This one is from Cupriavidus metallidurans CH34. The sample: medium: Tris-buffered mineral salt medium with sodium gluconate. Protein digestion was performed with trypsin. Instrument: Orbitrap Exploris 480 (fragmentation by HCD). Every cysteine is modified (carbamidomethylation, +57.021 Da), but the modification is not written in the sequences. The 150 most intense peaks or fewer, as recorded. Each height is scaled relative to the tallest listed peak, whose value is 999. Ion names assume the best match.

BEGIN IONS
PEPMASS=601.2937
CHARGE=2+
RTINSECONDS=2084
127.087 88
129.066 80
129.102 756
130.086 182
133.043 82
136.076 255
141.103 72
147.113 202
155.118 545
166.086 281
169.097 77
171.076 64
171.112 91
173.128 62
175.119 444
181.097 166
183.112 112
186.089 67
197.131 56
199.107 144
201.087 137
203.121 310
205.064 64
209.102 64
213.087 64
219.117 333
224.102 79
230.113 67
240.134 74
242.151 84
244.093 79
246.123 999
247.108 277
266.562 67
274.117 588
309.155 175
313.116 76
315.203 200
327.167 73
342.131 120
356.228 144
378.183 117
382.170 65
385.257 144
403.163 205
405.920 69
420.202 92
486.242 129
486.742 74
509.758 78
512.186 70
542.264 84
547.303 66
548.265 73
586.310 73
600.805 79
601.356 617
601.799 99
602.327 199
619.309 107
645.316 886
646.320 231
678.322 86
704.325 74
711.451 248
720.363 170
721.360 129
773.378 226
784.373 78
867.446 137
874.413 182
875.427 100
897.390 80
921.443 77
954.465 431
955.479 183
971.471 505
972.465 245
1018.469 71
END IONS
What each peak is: 175.119 (y1+), 420.202 (y4+), 548.265 (y5+), 645.316 (y6+), 773.378 (y7+), 874.413 (y8+), 971.471 (y9+), 486.242 (y9++), 954.465 (y9-NH3+), 203.121 (a2+), 309.155 (PTQ-H2O internal), 327.167 (PTQ internal), 486.742 (y9++ isotope), 646.320 (y6+ isotope)
Candidate: VMPTQPQGMGR
Reliability: confident, 99%
PTMs: none
Elemental formula: C49H84N16O15S2
Error: -1.2 ppm
Intensity explained: 26%
Organism: Cupriavidus metallidurans
Measured neutral mass: 1200.573 Da
Order taken from the database: V1-M2, G8-G10